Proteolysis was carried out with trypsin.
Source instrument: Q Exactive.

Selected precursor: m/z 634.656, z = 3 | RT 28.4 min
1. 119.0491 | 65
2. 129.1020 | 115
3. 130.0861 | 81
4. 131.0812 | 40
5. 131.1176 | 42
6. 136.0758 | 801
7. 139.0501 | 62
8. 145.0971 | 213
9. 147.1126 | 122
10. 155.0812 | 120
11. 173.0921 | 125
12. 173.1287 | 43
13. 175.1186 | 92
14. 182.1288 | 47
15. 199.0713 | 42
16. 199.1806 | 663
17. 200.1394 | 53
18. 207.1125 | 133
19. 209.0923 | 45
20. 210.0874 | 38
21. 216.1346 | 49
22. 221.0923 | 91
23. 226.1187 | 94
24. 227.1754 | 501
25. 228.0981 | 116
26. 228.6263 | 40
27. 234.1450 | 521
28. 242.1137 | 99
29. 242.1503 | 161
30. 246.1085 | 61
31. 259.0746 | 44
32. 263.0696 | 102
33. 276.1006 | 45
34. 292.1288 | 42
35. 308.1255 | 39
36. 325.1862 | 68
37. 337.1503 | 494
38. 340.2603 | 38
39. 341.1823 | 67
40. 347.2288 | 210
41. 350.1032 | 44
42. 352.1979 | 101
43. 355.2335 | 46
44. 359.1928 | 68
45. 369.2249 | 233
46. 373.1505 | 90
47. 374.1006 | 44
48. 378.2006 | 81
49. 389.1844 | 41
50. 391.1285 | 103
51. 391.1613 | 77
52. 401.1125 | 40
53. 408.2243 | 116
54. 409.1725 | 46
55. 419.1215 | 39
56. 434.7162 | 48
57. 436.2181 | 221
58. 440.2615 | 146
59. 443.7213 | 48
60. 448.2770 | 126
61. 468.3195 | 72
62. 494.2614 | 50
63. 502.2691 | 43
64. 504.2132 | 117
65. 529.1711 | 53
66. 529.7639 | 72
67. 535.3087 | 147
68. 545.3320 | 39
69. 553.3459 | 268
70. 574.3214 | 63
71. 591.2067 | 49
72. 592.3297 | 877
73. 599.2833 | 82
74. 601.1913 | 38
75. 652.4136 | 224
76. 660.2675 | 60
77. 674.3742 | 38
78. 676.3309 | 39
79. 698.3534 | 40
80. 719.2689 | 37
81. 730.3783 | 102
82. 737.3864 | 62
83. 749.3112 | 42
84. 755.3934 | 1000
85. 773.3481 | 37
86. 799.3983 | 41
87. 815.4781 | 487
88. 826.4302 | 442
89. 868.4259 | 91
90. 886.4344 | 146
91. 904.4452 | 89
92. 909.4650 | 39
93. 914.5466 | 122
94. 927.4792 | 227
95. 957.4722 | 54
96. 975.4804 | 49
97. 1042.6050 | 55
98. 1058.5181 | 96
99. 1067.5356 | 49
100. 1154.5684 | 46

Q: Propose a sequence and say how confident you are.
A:
- LLLQM(+15.99)DSSATAYGSTISK: 99%

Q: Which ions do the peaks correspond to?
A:
y1+: 147.1126
y2+: 234.1450
y3+: 347.2288
y4+: 448.2770
y5+: 535.3087
y6+: 592.3297
y7+: 755.3934
y7++: 378.2006
y8+: 826.4302
y9+: 927.4792
b2+: 227.1754
b3+: 340.2603
b4+: 468.3195
b6+: 730.3783
b8+: 904.4452
b9+: 975.4804
y1-H2O+: 129.1020
y1-NH3+: 130.0861
y2-H2O+: 216.1346
y6-H2O+: 574.3214
y7-H2O+: 737.3864
y9-H2O+: 909.4650
y11-H2O+: 1067.5356
y12-H2O+: 1154.5684
y15-NH3++: 773.3481
b7-H2O+: 799.3983
b8-H2O+: 886.4344
b9-H2O+: 957.4722
b10-H2O+: 1058.5181
a2+: 199.1806
int(AT-CO): 145.0971
int(AT-H2O): 155.0812
int(AT): 173.0921
int(YG): 221.0923
int(SSA-H2O): 228.0981
int(LQ): 242.1503
int(SSA): 246.1085
int(M(+15.99)D): 263.0696
int(QM(+15.99)): 276.1006
int(AYG): 292.1288
int(YGS): 308.1255
int(M(+15.99)DS): 350.1032
int(LLQ): 355.2335
int(GSTI): 359.1928
int(LQM(+15.99)): 389.1844
int(QM(+15.99)D): 391.1285
int(YGST): 409.1725
int(LLQM(+15.99)): 502.2691
int(LQM(+15.99)D): 504.2132
Y immonium: 136.0758

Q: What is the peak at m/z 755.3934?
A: The annotation at m/z 755.3934 is y7+, which stands for the last 7 residues (YGSTISK), charge 1+.

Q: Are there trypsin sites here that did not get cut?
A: Missed cleavages: none.

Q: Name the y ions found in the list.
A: y1, y2, y3, y4, y5, y6, y7, y8 and y9.